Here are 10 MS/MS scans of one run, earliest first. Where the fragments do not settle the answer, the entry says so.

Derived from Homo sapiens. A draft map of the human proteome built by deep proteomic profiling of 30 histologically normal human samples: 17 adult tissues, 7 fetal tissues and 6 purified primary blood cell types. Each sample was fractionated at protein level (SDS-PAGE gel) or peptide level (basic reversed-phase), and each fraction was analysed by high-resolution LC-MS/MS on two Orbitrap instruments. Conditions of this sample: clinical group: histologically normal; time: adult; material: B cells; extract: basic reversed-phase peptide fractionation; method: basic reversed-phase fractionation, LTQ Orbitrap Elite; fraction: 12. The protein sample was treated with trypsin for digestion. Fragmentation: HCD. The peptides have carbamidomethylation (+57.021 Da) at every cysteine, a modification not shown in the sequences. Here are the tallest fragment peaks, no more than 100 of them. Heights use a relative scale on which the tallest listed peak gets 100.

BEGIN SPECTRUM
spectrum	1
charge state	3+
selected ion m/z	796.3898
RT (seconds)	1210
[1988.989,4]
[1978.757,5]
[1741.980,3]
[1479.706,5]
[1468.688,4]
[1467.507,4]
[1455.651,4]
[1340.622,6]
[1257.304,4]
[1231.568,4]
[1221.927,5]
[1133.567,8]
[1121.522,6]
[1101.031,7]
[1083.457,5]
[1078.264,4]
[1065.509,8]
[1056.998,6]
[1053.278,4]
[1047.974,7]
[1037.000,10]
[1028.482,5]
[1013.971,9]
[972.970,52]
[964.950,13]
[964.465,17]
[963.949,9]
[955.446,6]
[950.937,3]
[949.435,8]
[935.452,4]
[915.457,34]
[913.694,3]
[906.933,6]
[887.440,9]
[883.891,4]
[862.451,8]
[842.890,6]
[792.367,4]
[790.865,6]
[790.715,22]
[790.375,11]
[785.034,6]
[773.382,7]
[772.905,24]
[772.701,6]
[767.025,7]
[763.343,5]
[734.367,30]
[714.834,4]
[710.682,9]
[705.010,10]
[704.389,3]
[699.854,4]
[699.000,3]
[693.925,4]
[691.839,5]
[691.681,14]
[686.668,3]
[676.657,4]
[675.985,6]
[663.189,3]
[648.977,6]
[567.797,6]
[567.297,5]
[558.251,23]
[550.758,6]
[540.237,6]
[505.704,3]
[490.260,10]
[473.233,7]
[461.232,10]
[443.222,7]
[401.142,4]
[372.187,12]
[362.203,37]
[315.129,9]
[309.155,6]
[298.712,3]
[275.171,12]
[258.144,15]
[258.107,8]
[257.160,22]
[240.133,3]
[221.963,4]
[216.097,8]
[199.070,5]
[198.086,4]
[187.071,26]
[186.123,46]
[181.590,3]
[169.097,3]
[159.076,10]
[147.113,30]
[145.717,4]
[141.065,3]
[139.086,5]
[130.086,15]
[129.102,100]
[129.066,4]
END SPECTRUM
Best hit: ADAGKDGNNPAKN(+0.98)RDASTLQSQK, probability 98%
Chemical formula: C95H159N33O39
Calculated monoisotopic mass: 2386.1473 Da
Labelled peaks: int AG = 129.066; y1-H2O = 129.102; y1-NH3 = 130.086; y1 = 147.113; a2 = 159.076; int PA = 169.097; int GK = 186.123; b2 = 187.071; int QS-H2O = 198.086; int QS = 216.097; y2-H2O = 257.160; b3 = 258.107; y2-NH3 = 258.144; y2 = 275.171; b4 = 315.129; y3 = 362.203; int DAGK = 372.187; int DGNN = 401.142; b5 = 443.222; y4-NH3 = 473.233; y4 = 490.260; b6-H2O = 540.237; b6 = 558.251; y10++ = 567.297; y10++ iso1 = 567.797; y6 = 704.389; y20+++ = 710.682; y21+++ = 734.367; b15++ = 763.343; y14++ = 772.905; parent-H2O+++ = 790.375; parent-NH3+++ = 790.715; y8 = 862.451; b18-H2O++ = 883.891; y17-NH3++ = 906.933; y17++ = 915.457; y18-NH3++ = 964.465; y18++ = 972.970; b21++ = 1056.998; y21++ = 1101.031; b12-H2O = 1121.522

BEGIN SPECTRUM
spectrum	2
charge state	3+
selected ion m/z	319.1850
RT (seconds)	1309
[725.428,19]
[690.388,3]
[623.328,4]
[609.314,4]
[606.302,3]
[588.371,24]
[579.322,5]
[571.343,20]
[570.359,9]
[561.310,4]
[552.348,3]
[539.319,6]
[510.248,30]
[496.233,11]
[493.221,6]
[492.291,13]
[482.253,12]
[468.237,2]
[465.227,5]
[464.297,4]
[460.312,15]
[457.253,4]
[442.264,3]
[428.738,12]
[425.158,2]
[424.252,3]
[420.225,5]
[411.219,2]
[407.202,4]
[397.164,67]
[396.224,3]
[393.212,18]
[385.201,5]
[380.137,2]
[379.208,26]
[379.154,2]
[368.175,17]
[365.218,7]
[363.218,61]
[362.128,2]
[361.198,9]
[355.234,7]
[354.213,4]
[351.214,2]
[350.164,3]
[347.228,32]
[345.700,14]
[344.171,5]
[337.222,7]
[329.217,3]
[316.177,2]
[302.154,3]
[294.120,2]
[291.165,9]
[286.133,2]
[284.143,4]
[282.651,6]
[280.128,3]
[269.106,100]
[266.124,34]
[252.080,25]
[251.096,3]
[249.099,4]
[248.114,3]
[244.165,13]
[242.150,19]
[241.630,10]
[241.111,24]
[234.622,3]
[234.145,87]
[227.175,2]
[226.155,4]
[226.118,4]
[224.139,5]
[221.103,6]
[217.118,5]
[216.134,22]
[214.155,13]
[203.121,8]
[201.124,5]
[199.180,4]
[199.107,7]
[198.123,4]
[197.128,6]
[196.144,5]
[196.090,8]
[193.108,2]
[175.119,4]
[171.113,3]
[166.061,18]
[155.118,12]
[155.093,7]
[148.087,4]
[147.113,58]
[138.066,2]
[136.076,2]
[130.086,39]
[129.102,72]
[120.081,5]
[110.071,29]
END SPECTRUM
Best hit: VMHQIISK, probability 99%
Chemical formula: C42H74N12O11S
Calculated monoisotopic mass: 954.5321 Da
Labelled peaks: imm(H) = 110.071; y1-H2O = 129.102; y1-NH3 = 130.086; y1 = 147.113; a2 = 203.121; y2-H2O = 216.134; y2-NH3 = 217.118; y2 = 234.145; y3-H2O = 329.217; y3 = 347.228; b3-H2O = 350.164; y6-H2O++ = 354.213; int QII = 355.234; y6++ = 363.218; b3 = 368.175; int HQI = 379.208; int MHQ = 397.164; y7-NH3++ = 420.225; y7++ = 428.738; int QIIS = 442.264; y4 = 460.312; a4 = 468.237; int HQII = 492.291; b4 = 496.233; int MHQI = 510.248; y5-H2O = 570.359; y5-NH3 = 571.343; y5 = 588.371; b5 = 609.314; y6 = 725.428

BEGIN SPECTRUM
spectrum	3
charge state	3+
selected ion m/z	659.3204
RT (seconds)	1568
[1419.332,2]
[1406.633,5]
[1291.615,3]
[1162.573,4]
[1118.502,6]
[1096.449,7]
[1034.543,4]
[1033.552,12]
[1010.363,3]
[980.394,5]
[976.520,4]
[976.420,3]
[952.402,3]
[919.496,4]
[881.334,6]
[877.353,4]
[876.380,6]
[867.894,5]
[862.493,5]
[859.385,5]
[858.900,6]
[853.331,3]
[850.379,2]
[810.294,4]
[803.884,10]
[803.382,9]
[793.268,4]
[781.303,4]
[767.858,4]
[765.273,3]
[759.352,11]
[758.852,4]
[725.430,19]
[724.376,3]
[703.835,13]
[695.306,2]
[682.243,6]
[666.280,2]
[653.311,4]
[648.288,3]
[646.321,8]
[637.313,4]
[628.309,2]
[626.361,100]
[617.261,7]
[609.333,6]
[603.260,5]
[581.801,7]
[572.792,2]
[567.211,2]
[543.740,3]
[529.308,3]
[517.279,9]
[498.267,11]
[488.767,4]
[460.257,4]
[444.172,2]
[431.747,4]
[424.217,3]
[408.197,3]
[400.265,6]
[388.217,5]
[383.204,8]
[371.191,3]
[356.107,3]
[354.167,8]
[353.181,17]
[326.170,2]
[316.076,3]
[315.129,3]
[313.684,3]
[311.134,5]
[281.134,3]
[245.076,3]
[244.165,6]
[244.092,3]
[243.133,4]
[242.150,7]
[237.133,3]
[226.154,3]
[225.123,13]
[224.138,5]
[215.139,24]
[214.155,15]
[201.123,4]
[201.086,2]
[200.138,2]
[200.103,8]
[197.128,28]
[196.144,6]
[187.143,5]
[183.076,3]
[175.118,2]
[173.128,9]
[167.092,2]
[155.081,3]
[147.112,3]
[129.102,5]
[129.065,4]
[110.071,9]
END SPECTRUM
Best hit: QLQ(+0.98)AQDEEGGGHVPERPK, probability 85% / Q(+0.98)LQAQDEEGGGHVPERPK, probability 10%
The peaks do not settle the modification site.
Chemical formula: C82H130N26O31
Calculated monoisotopic mass: 1974.9395 Da
Labelled peaks for the first candidate: imm(H) = 110.071; y1-H2O = 129.102; y1 = 147.112; int VP = 197.128; int AQ = 200.103; int Q(+0.98)A = 201.086; a2 = 214.155; int LQ(+0.98)-CO = 215.139; b2-H2O = 224.138; b2-NH3 = 225.123; y2-H2O = 226.154; int HV = 237.133; b2 = 242.150; int LQ(+0.98) = 243.133; int QD = 244.092; y2 = 244.165; int DE = 245.076; y5++ = 313.684; int AQD = 315.129; int VPE = 326.170; b3-H2O = 353.181; b3-NH3 = 354.167; b3 = 371.191; int PER = 383.204; y3 = 400.265; b4-H2O = 424.217; y7++ = 431.747; int Q(+0.98)AQD = 444.172; y8++ = 460.257; y9++ = 488.767; y10++ = 517.279; y4 = 529.308; y11-H2O++ = 572.792; y11++ = 581.801; y5-NH3 = 609.333; b12-H2O++ = 617.261; y5 = 626.361; y12-H2O++ = 637.313; y12++ = 646.321; parent-H2O+++ = 653.311; y13++ = 703.835; y6 = 725.430; y14-H2O++ = 758.852; y14-NH3++ = 759.352; y14++ = 767.858; y15++ = 803.382; y15++ iso1 = 803.884; y16-H2O++ = 858.900; y16-NH3++ = 859.385; y7 = 862.493; y16++ = 867.894; y9 = 976.520; y10 = 1033.552; b11-H2O = 1096.449

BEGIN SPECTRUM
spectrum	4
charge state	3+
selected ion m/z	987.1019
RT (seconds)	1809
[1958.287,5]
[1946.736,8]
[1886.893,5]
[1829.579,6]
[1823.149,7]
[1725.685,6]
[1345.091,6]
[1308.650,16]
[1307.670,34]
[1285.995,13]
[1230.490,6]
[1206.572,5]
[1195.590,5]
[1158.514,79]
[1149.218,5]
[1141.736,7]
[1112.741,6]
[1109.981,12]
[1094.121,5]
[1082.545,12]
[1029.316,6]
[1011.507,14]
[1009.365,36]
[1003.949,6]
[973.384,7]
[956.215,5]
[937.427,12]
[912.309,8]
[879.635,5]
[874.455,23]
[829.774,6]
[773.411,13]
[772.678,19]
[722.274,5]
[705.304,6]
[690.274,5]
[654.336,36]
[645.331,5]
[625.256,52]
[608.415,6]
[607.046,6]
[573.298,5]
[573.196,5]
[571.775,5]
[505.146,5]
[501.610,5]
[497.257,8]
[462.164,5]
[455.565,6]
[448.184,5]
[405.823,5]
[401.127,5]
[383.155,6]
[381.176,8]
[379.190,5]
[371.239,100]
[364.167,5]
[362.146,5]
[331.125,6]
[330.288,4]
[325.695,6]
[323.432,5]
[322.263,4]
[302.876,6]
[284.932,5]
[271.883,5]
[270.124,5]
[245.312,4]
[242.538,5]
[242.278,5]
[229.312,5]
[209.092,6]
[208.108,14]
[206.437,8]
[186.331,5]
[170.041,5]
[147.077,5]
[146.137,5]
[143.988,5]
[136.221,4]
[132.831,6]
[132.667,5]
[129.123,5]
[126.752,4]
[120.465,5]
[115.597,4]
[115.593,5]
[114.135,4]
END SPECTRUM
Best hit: QPSSQDPPDASHCEDPQAHTVTSDPVR isolated at M+1, probability 90%
Chemical formula: C120H184N38O48S
Calculated monoisotopic mass: 2957.2846 Da
Labelled peaks: b2-H2O = 208.108; b2-NH3 = 209.092; int SQD = 331.125; y3 = 371.239; int PPDA = 381.176; b4-NH3 = 383.155; y9-H2O++ = 497.257; y5 = 573.298; b6-H2O = 625.256; y12-H2O++ = 645.331; y12++ = 654.336; y7 = 773.411; y8 = 874.455; y18++ = 1003.949; y9 = 1011.507; y10 = 1082.545; y20++ = 1109.981; y21++ = 1158.514; b12-NH3 = 1230.490; b24-NH3++ = 1285.995; y12 = 1307.670

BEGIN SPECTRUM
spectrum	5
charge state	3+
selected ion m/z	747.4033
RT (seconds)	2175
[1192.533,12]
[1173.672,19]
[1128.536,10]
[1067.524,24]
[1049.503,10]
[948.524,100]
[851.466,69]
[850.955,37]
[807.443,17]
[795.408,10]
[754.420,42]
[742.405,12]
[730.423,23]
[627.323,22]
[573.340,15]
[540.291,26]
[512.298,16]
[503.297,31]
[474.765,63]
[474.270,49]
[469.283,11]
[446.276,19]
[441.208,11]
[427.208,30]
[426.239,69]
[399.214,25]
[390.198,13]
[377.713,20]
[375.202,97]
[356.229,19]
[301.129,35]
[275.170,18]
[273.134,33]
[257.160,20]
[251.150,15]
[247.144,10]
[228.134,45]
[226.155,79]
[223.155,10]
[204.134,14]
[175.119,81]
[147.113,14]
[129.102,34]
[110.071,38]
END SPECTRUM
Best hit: FAAHISPAQGSPKPPPAASPGVR, probability 90%
Chemical formula: C101H158N30O28
Calculated monoisotopic mass: 2239.1862 Da
Labelled peaks: imm(H) = 110.071; y1 = 175.119; int HI-CO = 223.155; int PK = 226.155; int HI = 251.150; y2-NH3 = 257.160; y8++ = 377.713; a4 = 399.214; y9++ = 426.239; b4 = 427.208; int PAQGS = 441.208; y10++ = 474.765; a5 = 512.298; b5 = 540.291; b6 = 627.323; y8 = 754.420; b8 = 795.408; y17++ = 807.443; y18++ = 850.955; y9 = 851.466; y10 = 948.524; b11 = 1067.524; y12 = 1173.672

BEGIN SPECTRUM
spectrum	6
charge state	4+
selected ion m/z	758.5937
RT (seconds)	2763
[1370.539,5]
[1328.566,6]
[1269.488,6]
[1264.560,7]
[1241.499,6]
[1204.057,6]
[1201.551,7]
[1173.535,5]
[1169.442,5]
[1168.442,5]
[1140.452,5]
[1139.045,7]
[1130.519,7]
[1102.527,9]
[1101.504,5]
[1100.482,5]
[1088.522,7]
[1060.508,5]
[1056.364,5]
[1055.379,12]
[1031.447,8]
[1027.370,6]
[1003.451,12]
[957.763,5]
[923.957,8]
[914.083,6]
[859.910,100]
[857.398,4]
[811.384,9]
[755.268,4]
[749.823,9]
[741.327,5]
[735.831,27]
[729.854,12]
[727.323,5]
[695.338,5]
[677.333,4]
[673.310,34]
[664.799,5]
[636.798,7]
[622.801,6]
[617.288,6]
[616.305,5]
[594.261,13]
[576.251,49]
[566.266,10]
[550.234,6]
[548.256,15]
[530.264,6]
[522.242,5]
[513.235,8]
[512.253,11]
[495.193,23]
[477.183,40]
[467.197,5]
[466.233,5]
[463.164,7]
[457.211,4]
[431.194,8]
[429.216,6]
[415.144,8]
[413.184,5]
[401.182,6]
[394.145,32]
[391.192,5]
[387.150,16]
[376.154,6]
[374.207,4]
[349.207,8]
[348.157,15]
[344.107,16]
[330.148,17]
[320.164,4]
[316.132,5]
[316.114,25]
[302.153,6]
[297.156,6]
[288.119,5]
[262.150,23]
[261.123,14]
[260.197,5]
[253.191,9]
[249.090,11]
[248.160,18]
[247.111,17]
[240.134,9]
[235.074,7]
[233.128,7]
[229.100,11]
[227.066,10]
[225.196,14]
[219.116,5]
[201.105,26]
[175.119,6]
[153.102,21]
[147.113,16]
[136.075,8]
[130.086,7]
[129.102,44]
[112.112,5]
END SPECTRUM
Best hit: PMSM(+15.99)YETGSGQKPYLPMGEASRPEESR, probability 95%
Chemical formula: C127H199N35O45S3
Calculated monoisotopic mass: 3030.3521 Da
Labelled peaks: imm(Y) = 136.075; y1 = 175.119; a2 = 201.105; b2 = 229.100; y2 = 262.150; int ETG = 288.119; b3 = 316.132; int PYL = 374.207; y3 = 391.192; b4 = 463.164; y8++ = 466.233; y9-NH3++ = 522.242; y16+++ = 616.305; y5 = 617.288; y12-NH3++ = 664.799; y12++ = 673.310; y13++ = 729.854; b6 = 755.268; y14++ = 811.384; y15++ = 859.910; y16++ = 923.957; y9 = 1060.508; y20++ = 1088.522; y10-NH3 = 1100.482; y21++ = 1139.045

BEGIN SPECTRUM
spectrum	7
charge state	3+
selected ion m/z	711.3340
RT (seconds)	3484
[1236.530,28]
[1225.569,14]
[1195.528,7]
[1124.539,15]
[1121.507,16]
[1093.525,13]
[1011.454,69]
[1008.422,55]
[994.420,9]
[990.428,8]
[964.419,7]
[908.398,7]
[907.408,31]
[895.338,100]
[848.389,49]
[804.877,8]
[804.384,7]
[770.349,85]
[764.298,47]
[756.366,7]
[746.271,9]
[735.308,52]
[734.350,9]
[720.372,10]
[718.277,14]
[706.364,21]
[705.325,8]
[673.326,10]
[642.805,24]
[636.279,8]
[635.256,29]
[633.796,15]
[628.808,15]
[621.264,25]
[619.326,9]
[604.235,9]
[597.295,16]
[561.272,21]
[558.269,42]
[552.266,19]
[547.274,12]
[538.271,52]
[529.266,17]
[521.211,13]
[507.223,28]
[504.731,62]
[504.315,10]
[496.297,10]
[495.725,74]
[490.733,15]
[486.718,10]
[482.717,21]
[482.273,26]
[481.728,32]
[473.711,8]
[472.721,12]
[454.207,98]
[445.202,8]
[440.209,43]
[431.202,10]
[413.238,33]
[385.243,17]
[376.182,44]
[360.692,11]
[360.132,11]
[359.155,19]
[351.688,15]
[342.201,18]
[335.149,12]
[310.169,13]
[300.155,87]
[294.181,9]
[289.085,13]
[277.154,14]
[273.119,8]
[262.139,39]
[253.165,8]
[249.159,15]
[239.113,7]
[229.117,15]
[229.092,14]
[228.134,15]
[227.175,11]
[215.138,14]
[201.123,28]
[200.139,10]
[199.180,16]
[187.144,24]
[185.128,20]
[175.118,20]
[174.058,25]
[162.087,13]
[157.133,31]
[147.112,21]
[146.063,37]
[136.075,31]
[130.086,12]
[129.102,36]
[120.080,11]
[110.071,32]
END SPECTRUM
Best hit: (+43.01)-MDIRPNHTIYINNMNDK, probability 90%
Chemical formula: C89H142N28O29S2
Calculated monoisotopic mass: 2130.9939 Da
Labelled peaks: imm(H) = 110.071; y1-H2O = 129.102; y1-NH3 = 130.086; imm(Y) = 136.075; y1 = 147.112; int TI-CO = 187.144; int IN-CO = 200.139; int DI-CO = 201.123; int TI = 215.138; int IN = 228.134; int NN = 229.092; int DI = 229.117; int HT = 239.113; int IY-CO = 249.159; y2 = 262.139; int IY = 277.154; y3-NH3 = 359.155; int NNM = 360.132; y3 = 376.182; b7-H2O++ = 445.202; b7++ = 454.207; int DIRP = 482.273; b8-H2O++ = 495.725; b8++ = 504.731; y4 = 507.223; b9-H2O++ = 552.266; b9++ = 561.272; y5-NH3 = 604.235; y5 = 621.264; b10-H2O++ = 633.796; b10++ = 642.805; y11-NH3++ = 673.326; parent-H2O+++ = 705.325; y6-NH3 = 718.277; y6 = 735.308; b12++ = 756.366; b6 = 770.349; b13-H2O++ = 804.384; b13-NH3++ = 804.877; y7 = 848.389; b7 = 907.408; y8-NH3 = 994.420; y8 = 1011.454; y9 = 1124.539; y10 = 1225.569

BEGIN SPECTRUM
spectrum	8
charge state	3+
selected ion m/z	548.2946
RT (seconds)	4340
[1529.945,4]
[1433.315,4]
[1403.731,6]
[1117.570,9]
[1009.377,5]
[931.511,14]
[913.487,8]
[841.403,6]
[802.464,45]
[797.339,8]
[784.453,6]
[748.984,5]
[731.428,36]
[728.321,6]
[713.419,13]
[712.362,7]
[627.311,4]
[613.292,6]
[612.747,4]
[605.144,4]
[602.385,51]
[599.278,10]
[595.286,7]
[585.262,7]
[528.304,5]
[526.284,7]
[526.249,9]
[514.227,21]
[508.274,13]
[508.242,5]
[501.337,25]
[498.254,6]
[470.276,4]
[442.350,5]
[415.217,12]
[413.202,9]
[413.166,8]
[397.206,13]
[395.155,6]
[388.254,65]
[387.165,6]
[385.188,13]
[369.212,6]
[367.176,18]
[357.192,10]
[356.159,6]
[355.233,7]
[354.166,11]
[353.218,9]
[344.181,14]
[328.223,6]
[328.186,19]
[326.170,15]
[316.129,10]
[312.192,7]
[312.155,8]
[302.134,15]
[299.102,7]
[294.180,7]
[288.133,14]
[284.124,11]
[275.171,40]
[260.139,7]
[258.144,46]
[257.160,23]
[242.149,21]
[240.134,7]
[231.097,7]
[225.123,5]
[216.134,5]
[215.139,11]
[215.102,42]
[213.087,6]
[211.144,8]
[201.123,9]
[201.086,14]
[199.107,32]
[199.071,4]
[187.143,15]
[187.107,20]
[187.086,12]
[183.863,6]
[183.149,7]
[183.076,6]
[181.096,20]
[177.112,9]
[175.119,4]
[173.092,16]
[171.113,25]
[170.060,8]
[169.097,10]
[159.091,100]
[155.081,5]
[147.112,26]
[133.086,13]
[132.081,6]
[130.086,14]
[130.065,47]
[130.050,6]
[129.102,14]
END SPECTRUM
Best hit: VDLPTWEAETIIQK, probability 99%
Chemical formula: C75H119N17O24
Calculated monoisotopic mass: 1641.8614 Da
Labelled peaks: y1-H2O = 129.102; y1-NH3 = 130.086; y1 = 147.112; imm(W) = 159.091; int PT-CO = 171.113; int EA-CO = 173.092; int PT-H2O = 181.096; int EA-H2O = 183.076; int LP-CO = 183.149; a2 = 187.107; int TI-CO = 187.143; int PT = 199.107; int EA = 201.086; int LP = 211.144; int ET-H2O = 213.087; b2 = 215.102; int TI = 215.139; int ET = 231.097; int IQ = 242.149; y2-H2O = 257.160; y2-NH3 = 258.144; int TW-CO = 260.139; y2 = 275.171; int AET-H2O = 284.124; int TW = 288.133; int LPT-H2O = 294.180; int AET = 302.134; int LPT = 312.192; int WE = 316.129; int DLP = 326.170; b3 = 328.186; int TII = 328.223; int ETI = 344.181; int IIQ = 355.233; int PTW-H2O = 367.176; int PTW = 385.188; int WEA = 387.165; y3 = 388.254; int AETI = 415.217; y4 = 501.337; b5-H2O = 508.274; int PTWE = 514.227; b5 = 526.284; int PTWEA = 585.262; y5 = 602.385; b6 = 712.362; y6-H2O = 713.419; y6 = 731.428; y7-H2O = 784.453; y7 = 802.464; b7 = 841.403; y8 = 931.511

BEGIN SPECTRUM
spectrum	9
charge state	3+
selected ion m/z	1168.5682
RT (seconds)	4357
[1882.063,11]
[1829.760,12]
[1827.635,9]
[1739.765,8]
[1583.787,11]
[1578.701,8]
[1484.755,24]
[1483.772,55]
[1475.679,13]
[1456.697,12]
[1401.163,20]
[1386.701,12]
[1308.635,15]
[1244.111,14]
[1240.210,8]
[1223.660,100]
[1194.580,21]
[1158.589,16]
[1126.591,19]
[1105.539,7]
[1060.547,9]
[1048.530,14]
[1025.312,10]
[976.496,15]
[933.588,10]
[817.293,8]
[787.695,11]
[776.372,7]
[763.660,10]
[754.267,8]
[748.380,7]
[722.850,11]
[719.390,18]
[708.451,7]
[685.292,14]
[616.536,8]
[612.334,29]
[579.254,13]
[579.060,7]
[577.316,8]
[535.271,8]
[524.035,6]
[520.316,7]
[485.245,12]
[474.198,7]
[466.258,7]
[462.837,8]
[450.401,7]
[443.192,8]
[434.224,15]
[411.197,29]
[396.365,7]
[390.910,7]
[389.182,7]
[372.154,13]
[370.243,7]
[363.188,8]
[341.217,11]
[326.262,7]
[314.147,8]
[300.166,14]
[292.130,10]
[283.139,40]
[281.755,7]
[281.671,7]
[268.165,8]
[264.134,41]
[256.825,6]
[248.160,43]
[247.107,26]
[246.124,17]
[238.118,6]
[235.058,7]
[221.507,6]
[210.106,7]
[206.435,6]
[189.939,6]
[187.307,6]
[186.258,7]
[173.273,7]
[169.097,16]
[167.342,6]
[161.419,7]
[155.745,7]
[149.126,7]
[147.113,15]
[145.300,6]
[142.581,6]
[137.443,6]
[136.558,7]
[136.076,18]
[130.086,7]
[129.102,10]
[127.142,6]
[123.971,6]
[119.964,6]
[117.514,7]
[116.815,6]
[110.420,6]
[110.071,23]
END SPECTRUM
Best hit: QYPANQGQEVEYFVAGTHPYPPGPGVALTADTK isolated at M+1, probability 85% / another sequence or form, probability 15%
Chemical formula: C159H232N40O50
Calculated monoisotopic mass: 3501.6841 Da
Labelled peaks: imm(H) = 110.071; y1-H2O = 129.102; y1-NH3 = 130.086; imm(Y) = 136.076; y1 = 147.113; int PA = 169.097; y2 = 248.160; a2 = 264.134; int PAN = 283.139; b2 = 292.130; int ANQ = 314.147; int GVAL = 341.217; y3 = 363.188; b3-NH3 = 372.154; b3 = 389.182; int PANQ = 411.197; y4 = 434.224; b4-NH3 = 443.192; y5 = 535.271; y13++ = 612.334; b6-NH3 = 685.292; y7 = 719.390; y21++ = 1048.530; y12 = 1126.591; y23++ = 1194.580; y13 = 1223.660; y24++ = 1244.111; y25++ = 1308.635; y14 = 1386.701; y28-NH3++ = 1456.697; y15 = 1483.772

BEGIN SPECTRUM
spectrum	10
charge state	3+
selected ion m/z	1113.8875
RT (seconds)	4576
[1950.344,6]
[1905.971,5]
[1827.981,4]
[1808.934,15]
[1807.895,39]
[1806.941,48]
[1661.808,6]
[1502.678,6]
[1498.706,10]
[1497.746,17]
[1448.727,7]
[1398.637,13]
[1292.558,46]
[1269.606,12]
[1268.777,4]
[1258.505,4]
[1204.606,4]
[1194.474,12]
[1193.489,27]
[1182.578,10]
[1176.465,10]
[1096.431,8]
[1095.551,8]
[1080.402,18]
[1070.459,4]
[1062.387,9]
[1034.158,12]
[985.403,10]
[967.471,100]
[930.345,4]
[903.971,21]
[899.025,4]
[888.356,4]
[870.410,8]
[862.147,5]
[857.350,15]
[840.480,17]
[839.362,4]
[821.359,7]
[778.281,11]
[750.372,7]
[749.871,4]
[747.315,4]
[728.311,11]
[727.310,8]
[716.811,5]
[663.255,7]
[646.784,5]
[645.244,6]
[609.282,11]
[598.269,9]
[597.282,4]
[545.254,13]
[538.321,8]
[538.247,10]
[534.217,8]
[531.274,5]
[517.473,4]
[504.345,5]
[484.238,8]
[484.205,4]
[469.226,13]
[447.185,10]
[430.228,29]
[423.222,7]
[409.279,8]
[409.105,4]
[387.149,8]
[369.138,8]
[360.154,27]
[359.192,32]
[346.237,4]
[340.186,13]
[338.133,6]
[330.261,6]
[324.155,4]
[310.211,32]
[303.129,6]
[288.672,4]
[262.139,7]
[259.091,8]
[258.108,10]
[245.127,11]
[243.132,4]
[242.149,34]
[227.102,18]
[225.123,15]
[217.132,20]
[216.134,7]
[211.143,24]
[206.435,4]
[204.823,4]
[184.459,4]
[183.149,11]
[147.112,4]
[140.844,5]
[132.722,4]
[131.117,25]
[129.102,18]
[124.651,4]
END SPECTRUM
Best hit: LQPFN(+0.98)SSEDSTNLVPLVVESSKPPEVDAPDK, probability 40% / LQPFNSSEDSTN(+0.98)LVPLVVESSKPPEVDAPDK, probability 40% / LQ(+0.98)PFNSSEDSTNLVPLVVESSKPPEVDAPDK, probability 5%
The peaks do not settle the modification site.
Labelled peaks for the first candidate: y1-H2O = 129.102; y1 = 147.112; b2-NH3 = 225.123; b2 = 242.149; y2 = 262.139; int STN = 303.129; int LVP = 310.211; int PPE = 324.155; y3 = 359.192; int PFN(+0.98) = 360.154; int VPLV = 409.279; int PPEV = 423.222; y4 = 430.228; int PFN(+0.98)S = 447.185; y9++ = 484.238; int PFN(+0.98)SS = 534.217; int PPEVD = 538.247; int PLVVE = 538.321; y5 = 545.254; int PPEVDA = 609.282; int PFN(+0.98)SSE = 663.255; y8 = 870.410; y17++ = 903.971; y9 = 967.471; y14 = 1497.746; y17 = 1806.941